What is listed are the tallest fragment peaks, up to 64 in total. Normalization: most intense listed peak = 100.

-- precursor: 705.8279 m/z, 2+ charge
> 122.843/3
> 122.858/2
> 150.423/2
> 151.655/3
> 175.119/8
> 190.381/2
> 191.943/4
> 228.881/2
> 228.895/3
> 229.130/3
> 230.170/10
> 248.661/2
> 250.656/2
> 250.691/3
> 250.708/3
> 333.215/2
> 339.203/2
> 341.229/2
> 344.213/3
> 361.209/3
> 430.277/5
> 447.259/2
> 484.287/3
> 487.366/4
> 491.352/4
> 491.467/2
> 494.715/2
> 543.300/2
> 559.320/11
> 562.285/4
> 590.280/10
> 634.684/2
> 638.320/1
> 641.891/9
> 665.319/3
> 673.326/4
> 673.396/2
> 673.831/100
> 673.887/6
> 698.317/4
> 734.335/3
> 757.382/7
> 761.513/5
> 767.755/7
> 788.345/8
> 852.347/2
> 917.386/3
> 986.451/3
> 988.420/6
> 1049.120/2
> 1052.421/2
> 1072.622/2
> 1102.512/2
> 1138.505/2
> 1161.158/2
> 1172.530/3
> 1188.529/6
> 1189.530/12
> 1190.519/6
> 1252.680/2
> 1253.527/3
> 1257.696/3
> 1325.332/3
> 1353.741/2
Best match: [TMT6plex]-MNDM[Oxidation]DEAIAR
Probability: 0.90
Mods: a TMT 6/10/11-plex tag on the N-terminus and oxidation on M4 | Chemical formula: C53[13C]4H96N15[15N]O21S2 | Monoisotopic mass: 1409.6482 Da | Precursor mass error: -4.9 ppm | Neutral mass: 1409.641 Da
Explained peaks: y1 at 175.119, y4 at 430.277, y5 at 559.320, b1 at 361.209, b3 at 590.280, b5 at 852.347, b7 at 1052.421, y2-NH3 at 229.130, y3-H2O at 341.229, y7-CH4SO at 757.382, y9-CH4SO at 986.451, b5-CH4SO at 788.345, b6-CH4SO at 917.386, b7-CH4SO at 988.420, a1 at 333.215, a2 at 447.259, a3 at 562.285, precursor-CH4SO++ at 673.831, whole tag at 230.170

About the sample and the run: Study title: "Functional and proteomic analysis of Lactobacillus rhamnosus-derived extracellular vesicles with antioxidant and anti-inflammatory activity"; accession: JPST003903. The material is from Lacticaseibacillus rhamnosus. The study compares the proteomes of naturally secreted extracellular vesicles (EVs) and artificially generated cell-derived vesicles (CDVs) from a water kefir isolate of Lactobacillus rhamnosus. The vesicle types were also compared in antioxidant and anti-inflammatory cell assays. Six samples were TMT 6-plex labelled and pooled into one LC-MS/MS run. Conditions of this sample: strain: BS-Pro-8 (KCTC 15876BP); material: bacterial vesicles (extracellular vesicles and cell-derived vesicles, pooled); method: TMT 6-plex, nano-LC C18, Orbitrap Exploris 480; tmt channels: extracellular vesicles and cell-derived vesicles. Digested with trypsin. Fragmentation method: HCD.